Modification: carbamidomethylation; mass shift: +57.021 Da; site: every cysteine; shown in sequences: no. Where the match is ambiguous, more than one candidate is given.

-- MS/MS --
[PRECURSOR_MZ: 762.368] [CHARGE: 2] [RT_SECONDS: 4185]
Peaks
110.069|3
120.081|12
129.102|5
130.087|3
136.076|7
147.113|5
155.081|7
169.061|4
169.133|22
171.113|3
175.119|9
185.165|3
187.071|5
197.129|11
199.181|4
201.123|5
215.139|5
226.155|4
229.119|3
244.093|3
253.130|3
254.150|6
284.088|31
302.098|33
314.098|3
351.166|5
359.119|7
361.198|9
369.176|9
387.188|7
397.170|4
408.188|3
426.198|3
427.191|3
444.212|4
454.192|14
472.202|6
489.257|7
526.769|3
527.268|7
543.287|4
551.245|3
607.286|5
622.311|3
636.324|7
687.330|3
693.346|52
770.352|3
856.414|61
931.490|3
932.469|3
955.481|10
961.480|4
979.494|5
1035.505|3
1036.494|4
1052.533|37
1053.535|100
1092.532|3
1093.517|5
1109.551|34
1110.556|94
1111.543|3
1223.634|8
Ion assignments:
120.081 imm(F)
136.076 imm(Y)
155.081 internal GP
169.061 b2-H2O
169.133 internal PV-CO
171.113 internal LG
175.119 y1
187.071 b2
197.129 internal PV
201.123 internal DL-CO
229.119 internal DL
254.150 internal GPV
284.088 b3-H2O
302.098 b3
361.198 y2
397.170 b4-H2O
454.192 b5-H2O
472.202 b5
489.257 y3
526.769 y8++
551.245 b6-H2O
636.324 y4
693.346 y5
856.414 y6
955.481 y7
1035.505 y8-NH3
1052.533 y8
1092.532 y9-NH3
1109.551 y9
Peptide call: EGDLGPVYGFQWR (confident, 99%)
Modified residues: none | Formula: C71H98N18O20 | Theoretical neutral mass: 1522.7205 Da | Explained intensity: 55% | Bonds covered: 11 of 12 | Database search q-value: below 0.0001 | Source protein: Thymidylate synthase (SMACR_05698, A0A8S8ZU25) | Position in protein: 147-159 | Organism: Sordaria macrospora | Measured neutral mass: 1522.721 Da | Order not shown by the fragments: E1-G2

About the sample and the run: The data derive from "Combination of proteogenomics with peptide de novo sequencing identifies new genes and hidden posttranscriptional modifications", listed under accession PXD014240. Sample: Sordaria macrospora. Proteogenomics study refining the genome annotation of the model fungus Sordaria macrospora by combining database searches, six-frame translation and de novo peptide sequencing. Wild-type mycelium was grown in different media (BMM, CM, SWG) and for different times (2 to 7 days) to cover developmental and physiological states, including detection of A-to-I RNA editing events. Sample details: strain: R19027 (wild type); genotype: wild type; genome: PRJNA391581; material: mycelium; time: 7 days; medium: BMM liquid medium; method: trypsin digestion, pH 8. The enzyme used for digestion was trypsin.